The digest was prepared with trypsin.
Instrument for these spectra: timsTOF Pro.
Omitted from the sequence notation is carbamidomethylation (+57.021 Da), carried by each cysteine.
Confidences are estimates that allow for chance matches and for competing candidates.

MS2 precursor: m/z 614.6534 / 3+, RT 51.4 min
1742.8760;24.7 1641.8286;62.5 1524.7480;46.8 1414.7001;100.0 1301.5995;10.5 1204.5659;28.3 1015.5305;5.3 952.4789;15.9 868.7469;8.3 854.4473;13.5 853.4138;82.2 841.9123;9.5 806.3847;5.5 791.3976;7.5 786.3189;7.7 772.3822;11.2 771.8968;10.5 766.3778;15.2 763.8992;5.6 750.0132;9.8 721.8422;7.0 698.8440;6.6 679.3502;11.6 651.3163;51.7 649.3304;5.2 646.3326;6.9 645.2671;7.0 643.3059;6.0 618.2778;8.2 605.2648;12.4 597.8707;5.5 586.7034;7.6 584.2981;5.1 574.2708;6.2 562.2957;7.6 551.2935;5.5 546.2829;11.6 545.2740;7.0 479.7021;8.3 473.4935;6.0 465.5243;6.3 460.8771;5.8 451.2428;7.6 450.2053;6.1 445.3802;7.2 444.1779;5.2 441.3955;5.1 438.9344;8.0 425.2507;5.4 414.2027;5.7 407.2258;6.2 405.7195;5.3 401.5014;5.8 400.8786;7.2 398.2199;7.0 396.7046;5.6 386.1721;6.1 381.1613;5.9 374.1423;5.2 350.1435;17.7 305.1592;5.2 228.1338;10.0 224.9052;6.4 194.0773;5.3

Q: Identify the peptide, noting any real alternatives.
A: VTVQLPDHVSSGATQFR
Probability correct: 99%

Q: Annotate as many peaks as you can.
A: y13 (1414.7001); y8 (853.4138); y15 (1641.8286); y12++ (651.3163); y14-H2O (1524.7480); y11 (1204.5659); y16 (1742.8760); internal-PDH (350.1435); y9 (952.4789); y7 (766.3778); y6 (679.3502); internal-VQ (228.1338); y10++ (545.2740); b13++ (646.3326); y13-H2O++ (698.8440); y4 (551.2935); y2-NH3 (305.1592)

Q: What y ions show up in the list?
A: y4, y6, y7, y8, y9, y10, y11, y12, y13, y15 and y16.

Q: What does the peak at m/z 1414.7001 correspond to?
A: mz=1414.7001; ion=y13; description=the last 13 residues (LPDHVSSGATQFR), charge 1+